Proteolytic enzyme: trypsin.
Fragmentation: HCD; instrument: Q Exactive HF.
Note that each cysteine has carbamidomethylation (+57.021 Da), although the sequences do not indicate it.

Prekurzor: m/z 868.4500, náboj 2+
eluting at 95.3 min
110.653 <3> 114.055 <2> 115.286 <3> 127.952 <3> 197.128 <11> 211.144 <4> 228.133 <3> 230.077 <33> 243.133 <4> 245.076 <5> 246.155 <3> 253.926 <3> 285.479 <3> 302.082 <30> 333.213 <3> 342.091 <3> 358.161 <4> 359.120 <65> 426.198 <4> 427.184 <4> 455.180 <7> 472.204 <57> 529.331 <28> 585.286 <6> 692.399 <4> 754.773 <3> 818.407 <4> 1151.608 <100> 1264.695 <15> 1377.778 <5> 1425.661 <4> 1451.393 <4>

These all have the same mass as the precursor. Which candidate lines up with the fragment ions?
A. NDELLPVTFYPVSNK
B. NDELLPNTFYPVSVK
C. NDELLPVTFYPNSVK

Option B. Matches (b and y ions) = 7 for A, 10 for B and 8 for C.

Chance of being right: 99%
Fragment annotation: 197.128 internal PV | 211.144 internal LP | 230.077 b2 | 243.133 internal EL | 245.076 internal DE | 333.213 y3 | 342.091 b3-NH3 | 358.161 internal DEL | 359.120 b3 | 455.180 b4-NH3 | 472.204 b4 | 529.331 y5 | 585.286 b5 | 692.399 y6 | 1151.608 y10 | 1264.695 y11 | 1377.778 y12